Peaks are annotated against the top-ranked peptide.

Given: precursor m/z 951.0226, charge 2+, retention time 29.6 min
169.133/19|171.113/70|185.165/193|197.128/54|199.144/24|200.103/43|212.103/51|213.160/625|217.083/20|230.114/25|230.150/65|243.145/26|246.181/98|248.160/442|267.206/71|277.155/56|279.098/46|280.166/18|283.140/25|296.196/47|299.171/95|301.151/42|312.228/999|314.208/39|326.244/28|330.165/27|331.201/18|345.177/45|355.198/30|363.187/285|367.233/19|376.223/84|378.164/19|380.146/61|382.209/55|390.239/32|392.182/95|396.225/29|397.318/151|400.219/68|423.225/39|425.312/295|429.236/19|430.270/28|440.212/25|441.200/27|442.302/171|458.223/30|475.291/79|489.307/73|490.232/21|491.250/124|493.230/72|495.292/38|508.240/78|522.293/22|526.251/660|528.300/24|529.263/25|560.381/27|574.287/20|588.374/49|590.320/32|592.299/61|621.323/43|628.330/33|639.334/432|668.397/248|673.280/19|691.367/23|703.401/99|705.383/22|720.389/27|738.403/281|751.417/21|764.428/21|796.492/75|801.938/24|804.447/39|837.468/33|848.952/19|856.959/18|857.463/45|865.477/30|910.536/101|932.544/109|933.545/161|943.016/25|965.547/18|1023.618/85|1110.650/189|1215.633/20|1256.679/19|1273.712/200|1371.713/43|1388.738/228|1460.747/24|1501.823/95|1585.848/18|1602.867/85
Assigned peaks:
171.113	b2+
246.181	y2+
283.140	int. AQT-H2O
296.196	int. PVV
299.171	b3+
301.151	int. AQT
330.165	int. TLD
355.198	int. KPE
382.209	b4-H2O+
392.182	int. LDY
400.219	b4+
423.225	int. PEPV
442.302	y4+
458.223	int. QTLD
493.230	int. TLDY
495.292	b5-H2O+
522.293	int. PEPVV
628.330	b6+
668.397	y6+
751.417	y13++
796.492	y7+
801.938	y14++
856.959	y15-H2O++
857.463	y15-NH3++
910.536	y8+
1023.618	y9+
1110.650	y10+
1215.633	b11-H2O+
1256.679	y11-NH3+
1273.712	y11+
1371.713	y12-NH3+
1388.738	y12+
1501.823	y13+
1585.848	y14-NH3+
1602.867	y14+
Assignment: VAQTLDYSLNKPEPVVK
Probability: 0.99
Protein's organism: Flavobacterium johnsoniae

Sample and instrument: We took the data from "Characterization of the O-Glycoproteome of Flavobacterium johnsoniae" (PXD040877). Sample: Flavobacterium johnsoniae UW101. Protease: trypsin. MS/MS acquired on Orbitrap Fusion Lumos.